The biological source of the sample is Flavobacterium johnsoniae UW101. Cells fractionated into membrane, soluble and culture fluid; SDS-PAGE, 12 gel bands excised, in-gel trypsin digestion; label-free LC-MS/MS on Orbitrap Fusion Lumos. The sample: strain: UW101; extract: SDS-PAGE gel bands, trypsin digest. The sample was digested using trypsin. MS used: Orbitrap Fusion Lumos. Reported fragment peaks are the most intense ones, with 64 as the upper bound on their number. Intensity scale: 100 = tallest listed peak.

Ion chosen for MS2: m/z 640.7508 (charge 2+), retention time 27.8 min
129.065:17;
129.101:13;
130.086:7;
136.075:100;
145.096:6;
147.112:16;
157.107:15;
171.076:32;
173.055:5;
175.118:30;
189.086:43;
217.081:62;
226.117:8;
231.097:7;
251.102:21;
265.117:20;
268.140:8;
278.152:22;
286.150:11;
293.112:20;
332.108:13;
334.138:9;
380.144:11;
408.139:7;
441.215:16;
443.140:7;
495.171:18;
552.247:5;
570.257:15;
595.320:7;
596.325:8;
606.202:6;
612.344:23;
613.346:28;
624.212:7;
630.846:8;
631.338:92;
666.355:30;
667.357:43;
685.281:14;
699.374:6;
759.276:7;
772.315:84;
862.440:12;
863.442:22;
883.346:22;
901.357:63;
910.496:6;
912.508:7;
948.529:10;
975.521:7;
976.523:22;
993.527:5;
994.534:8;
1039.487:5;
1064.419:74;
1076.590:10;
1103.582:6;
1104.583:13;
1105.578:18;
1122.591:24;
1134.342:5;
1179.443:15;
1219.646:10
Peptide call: TDYESDEYMK - very strong
PTMs: none
Molecular formula: C54H77N11O23S
Calculated monoisotopic mass: 1279.4914 Da
Precursor error: -3.4 ppm
Backbone bonds with an ion: 9 of 9
Protein: Probable ATP-binding protein YbiT (Fjoh_0106, A5FNS7)
Protein's organism: Flavobacterium johnsoniae
Neutral mass: 1279.487 Da
Order not fixed by the main ion series: none
Marked peaks:
  147.112 y1
  278.152 y2
  441.215 y3
  570.257 y4
  685.281 y5
  772.315 y6
  901.357 y7
  1064.419 y8
  1179.443 y9
  217.081 b2
  380.144 b3
  129.101 y1-H2O
  130.086 y1-NH3
  552.247 y4-H2O
  334.138 y5-H2O++
  883.346 y7-H2O
  189.086 a2
  265.117 YE-CO internal
  293.112 YE internal
  332.108 ESD internal
  408.139 DYE internal
  495.171 DYES internal
  136.075 imm(Y)
Looks chimeric with: RQVLDSYIQR (2+, m/z 639.35): y1 175.118, b5 612.344, y5 666.355, b6 699.374, b7 862.440, b8 975.521, y8 993.527, b9 1103.582